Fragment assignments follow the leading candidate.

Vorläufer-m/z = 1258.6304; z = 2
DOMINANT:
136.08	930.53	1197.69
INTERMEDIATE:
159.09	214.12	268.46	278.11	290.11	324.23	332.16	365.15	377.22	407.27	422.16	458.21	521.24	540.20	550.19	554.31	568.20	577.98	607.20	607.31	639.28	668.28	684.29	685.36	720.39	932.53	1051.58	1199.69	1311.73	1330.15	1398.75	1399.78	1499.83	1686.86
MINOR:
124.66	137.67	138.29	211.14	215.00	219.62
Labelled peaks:
mz,ion
377.22,y3 +MVK
607.31,y5 +TE
720.39,y6 +L
930.53,y8 +PL
1197.69,y11 +PGL
1311.73,y12 +N
1398.75,y13 +S
1499.83,y14 +T
684.29,b6
290.11,b3-H2O
568.20,b5-NH3
211.14,LP internal
214.12,NV internal
278.11,YN internal
324.23,LPL internal
365.15,SYN internal
554.31,PLLTE internal
136.08,imm. Y
159.09,imm. W
Proposed peptides: {"YGSYNVFWTSNPGLPLLTEMVK": 0.90}
Mods: none
Matched intensity: 68%
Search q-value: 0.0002
From protein: Mannosyl-oligosaccharide glucosidase (MOGS, Q13724)
Residues: 257-278
Protein's organism: Homo sapiens
Order taken from the database: Y1-V6, F7-W8, P12-L14, P15-L16, T18-E19, M20-K22

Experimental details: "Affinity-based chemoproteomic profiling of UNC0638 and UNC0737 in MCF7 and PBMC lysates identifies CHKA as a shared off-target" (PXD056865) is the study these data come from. Organism of origin: Homo sapiens. Conditions of this sample: strain: MCF7; material: whole cell lysate; extract: affinity pull-down on immobilised UNC0965 (biotinylated UNC0638). Protease used: trypsin. The measurements were made on Q Exactive. The software merged each recognised isotope cluster into one peak at charge 1.